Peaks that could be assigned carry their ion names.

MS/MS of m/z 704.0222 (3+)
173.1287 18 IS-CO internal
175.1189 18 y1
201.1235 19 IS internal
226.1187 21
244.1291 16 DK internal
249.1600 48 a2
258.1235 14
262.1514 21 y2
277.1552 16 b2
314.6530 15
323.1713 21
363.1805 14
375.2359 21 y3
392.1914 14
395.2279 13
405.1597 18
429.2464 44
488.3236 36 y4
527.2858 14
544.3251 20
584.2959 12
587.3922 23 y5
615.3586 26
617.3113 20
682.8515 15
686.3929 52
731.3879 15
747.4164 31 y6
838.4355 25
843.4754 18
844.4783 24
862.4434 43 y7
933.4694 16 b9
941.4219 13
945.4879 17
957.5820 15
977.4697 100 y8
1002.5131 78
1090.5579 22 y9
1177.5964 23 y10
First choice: IYADKDGGISIDDC[Carbamidomethyl]VLISR
Confidence: very high
Chemical formula: C90H148N24O32S
Theoretical neutral mass: 2109.0412 Da
Precursor mass error: +1.7 ppm
Backbone bonds with an ion: 11 of 18
Source protein: Ribosome maturation factor RimP (rimP, B0MD28)
Observed mass: 2109.045 Da
Residues the ladder does not order: I1-Y2, A3-I9

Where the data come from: Species in the dataset: Anaerostipes caccae and Pseudoramibacter alactolyticus. Peptides were generated by digestion with trypsin. Setup: Q Exactive, HCD.